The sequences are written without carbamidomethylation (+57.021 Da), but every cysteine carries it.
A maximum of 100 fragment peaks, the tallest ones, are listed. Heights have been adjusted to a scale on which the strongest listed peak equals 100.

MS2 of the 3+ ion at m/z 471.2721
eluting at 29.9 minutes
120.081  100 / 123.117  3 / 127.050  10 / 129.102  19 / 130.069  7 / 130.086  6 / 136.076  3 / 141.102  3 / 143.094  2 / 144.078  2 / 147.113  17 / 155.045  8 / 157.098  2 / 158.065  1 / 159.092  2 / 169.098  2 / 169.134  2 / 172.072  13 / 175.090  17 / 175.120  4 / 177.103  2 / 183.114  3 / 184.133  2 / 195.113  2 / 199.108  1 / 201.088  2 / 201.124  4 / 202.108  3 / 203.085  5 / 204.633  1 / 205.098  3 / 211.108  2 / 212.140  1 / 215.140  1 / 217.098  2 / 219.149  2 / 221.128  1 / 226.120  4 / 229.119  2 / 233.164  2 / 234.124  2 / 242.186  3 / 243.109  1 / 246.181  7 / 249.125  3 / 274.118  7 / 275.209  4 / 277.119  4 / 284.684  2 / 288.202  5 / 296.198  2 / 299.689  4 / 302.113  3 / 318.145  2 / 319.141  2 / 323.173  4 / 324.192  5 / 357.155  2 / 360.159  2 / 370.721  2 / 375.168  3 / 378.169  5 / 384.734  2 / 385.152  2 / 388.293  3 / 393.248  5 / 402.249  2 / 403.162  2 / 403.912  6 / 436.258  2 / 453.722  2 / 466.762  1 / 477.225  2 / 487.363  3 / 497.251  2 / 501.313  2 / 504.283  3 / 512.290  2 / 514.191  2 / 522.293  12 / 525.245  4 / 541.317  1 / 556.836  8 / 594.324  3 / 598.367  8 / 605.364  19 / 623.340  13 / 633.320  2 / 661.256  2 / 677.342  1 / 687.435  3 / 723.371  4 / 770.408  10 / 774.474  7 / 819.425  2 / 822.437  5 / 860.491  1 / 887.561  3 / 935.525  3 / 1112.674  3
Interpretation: MAPPQISAEVLKK
Match confidence: confident
Other contenders: -
Modified residues: none
Elemental formula: C63H110N16O18S
Calculated mass: 1410.7905 Da
Precursor error: +2.8 ppm
Bond coverage: 9 of 12
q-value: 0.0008
Organism: Escherichia coli
Order not fixed by the main ion series: M1-A2, P4-Q5, A8-E9
Peaks accounted for: 129.10 [y1-H2O] | 605.36 [y11(2+)] | 175.09 [a2] | 147.11 [y1] | 556.84 [y10(2+)] | 774.47 [y7] | 130.09 [y1-NH3] | 403.91 [y11(3+)] | 203.09 [b2] | 525.25 [b5] | 323.17 [internal PPQ] | 275.21 [y2] | 388.29 [y3] | 887.56 [y8] | 1112.67 [y10] | 687.44 [y6] | 487.36 [y4] | 594.32 [internal PPQISA] | 436.26 [internal PPQI] | 497.25 [a5]

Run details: The study covers Escherichia coli and Saccharomyces cerevisiae. Conditions of this sample: material: recombinant Trx-Pol32 RBM (aa 248-264) fusion protein expressed in E. coli; treatment: in vitro kinase reaction with TAP-tagged Cka2. Protease used: trypsin. Run on Orbitrap Exploris 480, fragmented with HCD.